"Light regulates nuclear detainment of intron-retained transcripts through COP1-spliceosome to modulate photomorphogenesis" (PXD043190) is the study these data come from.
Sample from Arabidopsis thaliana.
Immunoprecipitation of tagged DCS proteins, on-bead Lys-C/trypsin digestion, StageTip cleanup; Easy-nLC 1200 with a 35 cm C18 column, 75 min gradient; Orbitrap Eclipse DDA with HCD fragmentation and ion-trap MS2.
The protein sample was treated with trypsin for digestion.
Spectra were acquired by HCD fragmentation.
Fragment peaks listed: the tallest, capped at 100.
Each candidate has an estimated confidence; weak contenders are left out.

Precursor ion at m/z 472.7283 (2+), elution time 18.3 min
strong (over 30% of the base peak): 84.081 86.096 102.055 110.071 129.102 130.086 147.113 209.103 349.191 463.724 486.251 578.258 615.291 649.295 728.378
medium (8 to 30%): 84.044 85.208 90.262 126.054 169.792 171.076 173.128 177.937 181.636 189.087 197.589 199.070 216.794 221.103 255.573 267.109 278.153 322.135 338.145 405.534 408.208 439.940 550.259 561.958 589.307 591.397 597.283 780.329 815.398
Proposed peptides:
1. ESLEHAMK (very strong)
Share of listed intensity explained: 80% | Backbone bonds with an ion: 7 of 7 | Stretches of unproven order: none
Fragment annotation: 84.04 [E-H2O immonium] | 84.08 [K-NH3 immonium] | 86.10 [L/I immonium] | 102.06 [a1] | 110.07 [H immonium] | 129.10 [y1-H2O] | 130.09 [y1-NH3] | 147.11 [y1] | 189.09 [a2] | 199.07 [b2-H2O] | 209.10 [internal HA] | 267.11 [internal EH] | 278.15 [y2] | 338.15 [internal EHA] | 349.19 [y3] | 408.21 [y7(2+)] | 463.72 [precursor-H2O(2+)] | 486.25 [y4] | 578.26 [b5-H2O] | 597.28 [y5-H2O] | 615.29 [y5] | 649.30 [b6-H2O] | 728.38 [y6] | 780.33 [b7-H2O] | 815.40 [y7]